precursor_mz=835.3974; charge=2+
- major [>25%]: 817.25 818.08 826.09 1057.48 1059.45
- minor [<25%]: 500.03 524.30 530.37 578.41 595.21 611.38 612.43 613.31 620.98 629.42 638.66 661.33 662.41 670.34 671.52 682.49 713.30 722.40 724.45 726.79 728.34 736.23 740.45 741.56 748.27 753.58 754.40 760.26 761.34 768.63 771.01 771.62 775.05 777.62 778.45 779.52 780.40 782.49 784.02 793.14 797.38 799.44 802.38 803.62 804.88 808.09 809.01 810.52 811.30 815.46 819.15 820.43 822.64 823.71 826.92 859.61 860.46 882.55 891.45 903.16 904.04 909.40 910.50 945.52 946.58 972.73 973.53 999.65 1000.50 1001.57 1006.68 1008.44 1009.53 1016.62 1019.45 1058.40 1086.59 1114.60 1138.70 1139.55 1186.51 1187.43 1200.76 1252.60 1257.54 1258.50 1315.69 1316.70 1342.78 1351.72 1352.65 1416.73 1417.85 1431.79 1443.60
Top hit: LLGEAEGPYESAMFR [high]
Molecular formula: C74H112N18O24S
Mass error: -0.9 ppm
Backbone bonds with an ion: 8 of 14
Peak labels: {"524.30": "y4", "595.21": "b6-H2O", "611.38": "y5", "612.43": "y5 iso1", "613.31": "b6", "670.34": "b7", "722.40": "y13++ or y6-H2O", "740.45": "y6", "826.09": "p-H2O++", "1000.50": "y8", "1001.57": "y8 iso1", "1057.48": "y9", "1058.40": "y9 iso1", "1059.45": "b10", "1186.51": "y10", "1187.43": "y10 iso1", "1257.54": "y11", "1258.50": "y11 iso1", "1443.60": "y13"}

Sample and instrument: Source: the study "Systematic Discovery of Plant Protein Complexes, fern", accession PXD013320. Organism(s): Ceratopteris richardii. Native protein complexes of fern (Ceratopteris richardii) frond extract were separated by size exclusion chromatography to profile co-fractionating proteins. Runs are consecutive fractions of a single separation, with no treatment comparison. Recorded for this sample: run type: fraction series; material: frond extract; extract: native extract, size exclusion chromatography. Protease: trypsin. The peptides were measured on Orbitrap Fusion. Fragment masses are of low resolution, good to about 0.5 m/z.